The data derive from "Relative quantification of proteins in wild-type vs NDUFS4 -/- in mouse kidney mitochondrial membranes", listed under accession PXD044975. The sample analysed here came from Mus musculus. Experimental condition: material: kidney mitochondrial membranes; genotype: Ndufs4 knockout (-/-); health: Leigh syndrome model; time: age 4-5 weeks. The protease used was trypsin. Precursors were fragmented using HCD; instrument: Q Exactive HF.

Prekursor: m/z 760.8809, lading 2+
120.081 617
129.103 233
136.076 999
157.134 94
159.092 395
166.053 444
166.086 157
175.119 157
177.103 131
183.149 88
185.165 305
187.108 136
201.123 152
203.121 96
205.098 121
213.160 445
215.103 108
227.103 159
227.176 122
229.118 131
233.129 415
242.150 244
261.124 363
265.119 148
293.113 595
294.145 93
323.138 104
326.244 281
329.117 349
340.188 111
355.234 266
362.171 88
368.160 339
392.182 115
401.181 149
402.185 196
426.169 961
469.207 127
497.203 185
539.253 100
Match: VLIVSEDPELPYM[+15.9949]
Confidence: confident, 99%
Molecular formula: C69H109N13O23S
Calculated mass: 1519.7480 Da
Precursor mass error: -0.5 ppm
Share of listed intensity explained: 41%
Backbone bonds with an ion: 6 of 12
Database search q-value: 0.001
Protein match: Apoptosis-inducing factor 1, mitochondrial (Aifm1, Q9Z0X1)
Order not fixed by the main ion series: V1-L2, V4-E9
Fragment assignments:
mz,ion
136.08,immonium Y
166.05,y1
185.17,a2
213.16,b2
265.12,y2-CH4SO
326.24,b3
329.12,y2
340.19,internal PEL
362.17,y3-CH4SO
426.17,y3
539.25,y4